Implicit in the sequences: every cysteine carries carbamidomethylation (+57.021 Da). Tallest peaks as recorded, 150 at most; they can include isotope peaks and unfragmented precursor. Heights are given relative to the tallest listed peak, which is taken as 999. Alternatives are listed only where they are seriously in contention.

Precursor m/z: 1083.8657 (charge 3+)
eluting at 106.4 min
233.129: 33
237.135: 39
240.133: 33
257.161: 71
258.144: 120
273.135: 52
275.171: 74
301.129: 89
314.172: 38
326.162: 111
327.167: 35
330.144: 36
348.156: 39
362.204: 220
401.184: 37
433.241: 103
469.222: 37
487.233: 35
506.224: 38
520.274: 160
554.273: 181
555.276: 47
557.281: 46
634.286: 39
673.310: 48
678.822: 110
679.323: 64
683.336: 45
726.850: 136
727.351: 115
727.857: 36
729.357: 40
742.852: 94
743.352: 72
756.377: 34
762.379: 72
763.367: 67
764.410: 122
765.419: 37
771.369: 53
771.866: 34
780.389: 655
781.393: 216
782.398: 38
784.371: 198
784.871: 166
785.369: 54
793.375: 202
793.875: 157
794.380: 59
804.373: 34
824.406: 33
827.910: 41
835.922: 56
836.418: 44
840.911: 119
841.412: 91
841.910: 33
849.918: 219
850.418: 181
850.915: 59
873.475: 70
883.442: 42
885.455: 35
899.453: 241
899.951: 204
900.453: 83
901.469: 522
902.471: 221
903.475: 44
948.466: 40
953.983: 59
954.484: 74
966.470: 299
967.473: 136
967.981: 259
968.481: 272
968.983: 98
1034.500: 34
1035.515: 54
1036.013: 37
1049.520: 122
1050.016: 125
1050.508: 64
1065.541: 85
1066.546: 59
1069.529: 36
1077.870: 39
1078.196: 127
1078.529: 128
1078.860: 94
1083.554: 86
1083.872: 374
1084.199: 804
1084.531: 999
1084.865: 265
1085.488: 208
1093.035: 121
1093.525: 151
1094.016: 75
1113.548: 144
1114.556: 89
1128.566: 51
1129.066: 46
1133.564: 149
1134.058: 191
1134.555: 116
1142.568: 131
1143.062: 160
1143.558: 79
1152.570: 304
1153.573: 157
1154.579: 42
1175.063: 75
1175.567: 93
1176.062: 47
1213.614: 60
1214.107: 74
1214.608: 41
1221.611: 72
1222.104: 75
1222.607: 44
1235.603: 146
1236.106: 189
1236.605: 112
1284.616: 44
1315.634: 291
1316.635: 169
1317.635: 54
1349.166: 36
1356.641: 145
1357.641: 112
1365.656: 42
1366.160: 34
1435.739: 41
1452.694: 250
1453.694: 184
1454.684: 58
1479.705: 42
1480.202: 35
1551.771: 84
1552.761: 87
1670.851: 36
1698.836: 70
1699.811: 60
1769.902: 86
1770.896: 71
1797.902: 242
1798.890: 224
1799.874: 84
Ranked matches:
1. FRVEPLHPDQDQTLVHYSVWPYSASQK with a sodium ion in place of a proton (+21.982 Da); the site is not settled 90%
Assigned peaks:
internal-VH: 237.135
y2-H2O+: 257.161
y2-NH3+: 258.144
internal-HY-CO: 273.135
y2+: 275.171
internal-HY: 301.129
b5++: 326.162
internal-VE[+21.9819]P-H2O: 330.144
internal-VE[+21.9819]P: 348.156
y3+: 362.204
y4+: 433.241
internal-VHYS: 487.233
internal-PYSAS: 506.224
y5+: 520.274
b4+: 554.273
b4+ iso1: 555.276
b9++: 557.281
internal-PYSASQ: 634.286
b11++: 678.822
b11++ iso1: 679.323
y6+: 683.336
y12++: 726.850
y12++ iso1: 727.351
y12++ iso2: 727.857
b12++: 742.852
b12++ iso1: 743.352
y7-H2O+: 762.379
y7-NH3+: 763.367
b6+: 764.410
b6+ iso1: 765.419
y7+: 780.389
y7+ iso1: 781.393
y7+ iso2: 782.398
b13-H2O++: 784.371
b13-H2O++ iso1: 784.871
b13-H2O++ iso2: 785.369
b13++: 793.375
b13++ iso1: 793.875
b13++ iso2: 794.380
y14-NH3++: 824.406
b14-H2O++: 840.911
b14-H2O++ iso1: 841.412
b14-H2O++ iso2: 841.910
b14++: 849.918
b14++ iso1: 850.418
b14++ iso2: 850.915
a7+: 873.475
y15++: 883.442
b15++: 899.453
b15++ iso1: 899.951
b15++ iso2: 900.453
b7+: 901.469
b7+ iso1: 902.471
b7+ iso2: 903.475
y8-H2O+: 948.466
y8+: 966.470
y8+ iso1: 967.473
b16++: 967.981
b16++ iso1: 968.481
b16++ iso2: 968.983
b17++: 1049.520
b17++ iso1: 1050.016
y9+: 1065.541
y9+ iso1: 1066.546
prec-H2O+++: 1077.870
prec-NH3+++: 1078.196
prec-NH3+++ iso1: 1078.529
prec-NH3+++ iso2: 1078.860
prec+++: 1083.872
prec+++ iso1: 1084.199
prec+++ iso2: 1084.531
prec+++ iso3: 1084.865
b18++: 1093.035
b9+: 1113.548
b9+ iso1: 1114.556
b19-H2O++: 1133.564
b19-H2O++ iso1: 1134.058
b19-H2O++ iso2: 1134.555
b19++: 1142.568
b19++ iso1: 1143.062
b19++ iso2: 1143.558
y10+: 1152.570
y10+ iso1: 1153.573
y10+ iso2: 1154.579
y20++: 1175.063
y20++ iso1: 1175.567
y20++ iso2: 1176.062
b20++: 1235.603
b20++ iso1: 1236.106
b20++ iso2: 1236.605
y11+: 1315.634
y11+ iso1: 1316.635
y11+ iso2: 1317.635
b11+: 1356.641
b11+ iso1: 1357.641
b22++: 1365.656
b22++ iso1: 1366.160
y12+: 1452.694
y12+ iso1: 1453.694
b25-NH3++: 1479.705
b25-NH3++ iso1: 1480.202
y13+: 1551.771
y13+ iso1: 1552.761
b14+: 1698.836
a15+: 1769.902
a15+ iso1: 1770.896
b15+: 1797.902
b15+ iso1: 1798.890

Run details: Sample source (organism): Bombyx mori. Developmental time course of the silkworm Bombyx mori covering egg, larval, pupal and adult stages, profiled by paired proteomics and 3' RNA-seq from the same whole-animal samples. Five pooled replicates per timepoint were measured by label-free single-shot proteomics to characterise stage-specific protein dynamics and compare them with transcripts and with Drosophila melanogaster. Sample conditions: material: whole animal; time: egg, freshly laid (white); stage: egg. Digestion protease: trypsin. The spectra come from Orbitrap Exploris 480, and fragmentation was by HCD.